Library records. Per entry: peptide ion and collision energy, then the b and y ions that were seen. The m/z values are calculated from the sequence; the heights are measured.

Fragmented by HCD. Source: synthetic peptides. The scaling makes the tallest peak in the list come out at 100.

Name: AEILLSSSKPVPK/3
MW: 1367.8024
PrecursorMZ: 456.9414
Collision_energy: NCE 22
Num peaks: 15
201.087 37 b2
244.166 6 y2
314.171 6 b3
371.727 2 y7²⁺
415.243 9 y8²⁺
427.255 2 b4
440.287 2 y4
471.785 23 y9²⁺
528.327 44 y10²⁺
584.869 100 y11²⁺
649.390 12 y12²⁺
655.414 1 y6
742.446 2 y7
829.478 7 y8
942.562 5 y9

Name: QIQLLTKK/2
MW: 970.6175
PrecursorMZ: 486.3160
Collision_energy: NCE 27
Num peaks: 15
147.113 39 y1
242.150 30 b2
275.208 18 y2
365.745 12 y6²⁺
370.208 9 b3
376.255 48 y3
413.263 6 b7²⁺
422.287 9 y7²⁺
483.293 6 b4
489.340 58 y4
596.377 3 b5
602.424 61 y5
730.482 100 y6
825.519 3 b7
843.566 12 y7

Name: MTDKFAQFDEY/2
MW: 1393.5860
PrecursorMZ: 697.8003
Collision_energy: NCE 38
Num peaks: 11
182.081 100 y1
233.095 24 b2
311.124 5 y2
348.122 21 b3
476.217 18 b4
623.286 35 b5
694.323 23 b6
822.381 11 b7
969.450 1 b8
1084.477 5 b9
1263.553 1 y10

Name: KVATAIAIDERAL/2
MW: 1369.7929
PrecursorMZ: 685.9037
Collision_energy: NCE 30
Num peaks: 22
132.102 1 y1
228.171 20 b2
299.208 20 b3
359.240 9 y3
400.255 9 b4
471.293 22 b5
488.283 86 y4
584.377 24 b6
584.838 7 b11²⁺
603.310 21 y5
620.356 8 b12²⁺
655.414 14 b7
716.394 29 y6
768.498 7 b8
787.431 82 y7
883.525 18 b9
900.515 57 y8
971.552 46 y9
1012.567 3 b10
1072.600 43 y10
1143.637 100 y11
1242.705 33 y12

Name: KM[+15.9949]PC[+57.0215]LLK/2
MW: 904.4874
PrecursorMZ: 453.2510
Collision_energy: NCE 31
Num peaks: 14
147.113 52 y1
260.197 14 y2
267.114 3 b4²⁺
276.138 13 b2
315.686 5 y5²⁺
373.190 2 b3
373.281 9 y3
389.204 2 y6²⁺
533.221 13 b4
533.312 7 y4
630.364 100 y5
646.305 13 b5
759.389 6 b6
777.400 16 y6

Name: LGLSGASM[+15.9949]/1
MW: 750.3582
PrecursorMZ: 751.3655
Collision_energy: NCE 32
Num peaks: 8
166.053 56 y1
253.085 100 y2
324.122 21 y3
381.144 21 y4
468.176 27 y5
499.287 14 b6
581.260 15 y6
638.281 12 y7

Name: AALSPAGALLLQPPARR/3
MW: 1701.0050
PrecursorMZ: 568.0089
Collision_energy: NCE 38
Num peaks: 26
143.081 24 b2
175.119 33 y1
256.166 19 b3
298.685 7 y5²⁺
343.198 11 b4
362.714 2 y6²⁺
419.256 6 y7²⁺
475.798 11 y8²⁺
499.310 5 y4
532.340 14 y9²⁺
567.859 8 y10²⁺
596.363 100 y5
631.888 58 y12²⁺
680.415 95 y13²⁺
723.931 45 y14²⁺
724.421 44 y6
780.473 13 y15²⁺
815.991 3 y16²⁺
837.505 13 y7
950.589 9 y8
1063.673 4 y9
1106.657 2 b12
1134.711 1 y10
1191.732 2 y11
1203.710 3 b13
1262.769 2 y12

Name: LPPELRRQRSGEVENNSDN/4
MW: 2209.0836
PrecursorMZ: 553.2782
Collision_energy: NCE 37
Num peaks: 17
133.061 100 y1
211.144 9 b2
248.088 11 y2
437.239 1 b4
473.932 10 b12³⁺
506.955 2 b13³⁺
549.969 28 b14³⁺
587.983 53 b15³⁺
625.998 30 b16³⁺
655.008 5 b17³⁺
667.323 2 y17³⁺
693.351 18 b18³⁺
699.674 2 y18³⁺
710.394 4 b12²⁺
824.450 9 b14²⁺
881.471 11 b15²⁺
938.493 5 b16²⁺